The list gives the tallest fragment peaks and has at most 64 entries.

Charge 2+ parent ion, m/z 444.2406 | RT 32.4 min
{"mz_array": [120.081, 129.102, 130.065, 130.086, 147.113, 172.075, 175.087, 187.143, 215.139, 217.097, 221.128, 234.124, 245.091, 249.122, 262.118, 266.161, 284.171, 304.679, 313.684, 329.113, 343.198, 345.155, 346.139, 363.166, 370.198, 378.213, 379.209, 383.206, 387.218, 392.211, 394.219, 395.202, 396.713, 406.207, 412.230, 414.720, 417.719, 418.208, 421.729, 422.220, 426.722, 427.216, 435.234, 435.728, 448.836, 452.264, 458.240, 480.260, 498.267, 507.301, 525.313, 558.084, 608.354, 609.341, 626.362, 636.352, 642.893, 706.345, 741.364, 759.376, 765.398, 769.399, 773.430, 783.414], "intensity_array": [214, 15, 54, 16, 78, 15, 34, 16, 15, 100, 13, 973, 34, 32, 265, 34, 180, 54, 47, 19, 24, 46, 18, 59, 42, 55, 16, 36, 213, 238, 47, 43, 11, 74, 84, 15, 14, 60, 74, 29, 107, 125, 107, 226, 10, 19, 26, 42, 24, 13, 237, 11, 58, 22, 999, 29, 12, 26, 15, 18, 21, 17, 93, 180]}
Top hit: NFTIQHK [0.99]
Modified residues: none | Elemental formula: C40H62N12O11 | Monoisotopic mass: 886.4661 Da | Matched intensity: 76% | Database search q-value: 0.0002 | Source protein: Elongator complex protein 1 (elp1, O59704) | Position in protein: 907-913 | Measured neutral mass: 886.467 Da | Order not fixed by the main ion series: none
Explained peaks: 147.113 is y(1), 284.171 is y(2), 412.230 is y(3), 525.313 is y(4), 626.362 is y(5), 313.684 is y(5) 2+, 773.430 is y(6), 387.218 is y(6) 2+, 262.118 is b(2), 363.166 is b(3), 741.364 is b(6), 129.102 is y(1)-H2O, 130.086 is y(1)-NH3, 266.161 is y(2)-H2O, 394.219 is y(3)-H2O, 395.202 is y(3)-NH3, 507.301 is y(4)-H2O, 608.354 is y(5)-H2O, 609.341 is y(5)-NH3, 304.679 is y(5)-H2O 2+, 378.213 is y(6)-H2O 2+, 245.091 is b(2)-NH3, 345.155 is b(3)-H2O, 346.139 is b(3)-NH3, 458.240 is b(4)-H2O, 234.124 is a(2), 435.234 is p-H2O 2+, 435.728 is p-NH3 2+, 187.143 is internal TI-CO, 215.139 is internal TI, 221.128 is internal FT-CO, 249.122 is internal FT, 343.198 is internal TIQ, 379.209 is internal IQH, 480.260 is internal TIQH, 120.081 is imm. F

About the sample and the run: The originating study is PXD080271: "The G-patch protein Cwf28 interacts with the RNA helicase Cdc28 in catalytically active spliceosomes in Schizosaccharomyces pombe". The sample was obtained from Schizosaccharomyces pombe. Sample details: strain: h- cwf28-TAP::KanMX4; genotype: Cwf28 C-terminally TAP-tagged; material: tandem affinity purification eluate from cells; treatment: bait: Cwf28-TAP; medium: YE + 5S, 32 °C; extract: tandem affinity purification, tryptic digest. Cleaved with trypsin. The mass spectrometer used was LTQ Orbitrap Elite, with HCD as the fragmentation method.